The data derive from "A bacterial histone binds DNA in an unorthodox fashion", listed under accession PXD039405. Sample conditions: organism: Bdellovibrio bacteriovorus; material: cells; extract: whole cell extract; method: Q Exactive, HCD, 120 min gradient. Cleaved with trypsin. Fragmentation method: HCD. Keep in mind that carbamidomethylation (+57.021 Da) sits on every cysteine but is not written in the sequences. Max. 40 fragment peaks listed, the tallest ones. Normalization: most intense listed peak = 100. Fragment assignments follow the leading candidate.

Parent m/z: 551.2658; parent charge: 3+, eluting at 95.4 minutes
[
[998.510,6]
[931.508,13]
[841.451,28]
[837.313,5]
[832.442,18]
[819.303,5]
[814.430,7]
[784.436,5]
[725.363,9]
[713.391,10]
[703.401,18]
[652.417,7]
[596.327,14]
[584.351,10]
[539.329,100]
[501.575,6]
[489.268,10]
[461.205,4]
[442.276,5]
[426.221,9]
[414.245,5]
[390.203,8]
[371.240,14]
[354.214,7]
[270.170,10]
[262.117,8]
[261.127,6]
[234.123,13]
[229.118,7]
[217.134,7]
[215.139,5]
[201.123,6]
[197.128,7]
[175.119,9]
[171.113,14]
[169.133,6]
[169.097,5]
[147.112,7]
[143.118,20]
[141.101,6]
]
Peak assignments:
175.12  y1+ +R
371.24  y3+ +PV
442.28  y4+ +A
539.33  y5+ +P
270.17  y5++
652.42  y6+ +I
261.13  b2+ +LM(+15.99)
461.21  b4+ +EA
837.31  b7+ +CDT
354.21  y3-NH3+
197.13  b2-CH4SO+
819.30  b7-H2O+
Sequence: LM(+15.99)EACDTYIPAPVR
Match confidence: very strong, 99%
Lower-ranked matches: -
Modified residues: oxidation on M2
Chemical formula: C71H114N18O23S2
Precursor error: +0.6 ppm
Cleavages seen: 8 of 13
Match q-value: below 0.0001
From protein: Elongation factor Tu (tuf, Q6MJ00)
Protein positions: 194-207
Likely also present: GIVETLVNEK, charge 2, m/z 551.31; its peaks: y1+ 147.11, b2+ 171.11, y4+ 489.27, y6+ 703.40, y7+ 832.44, y8+ 931.51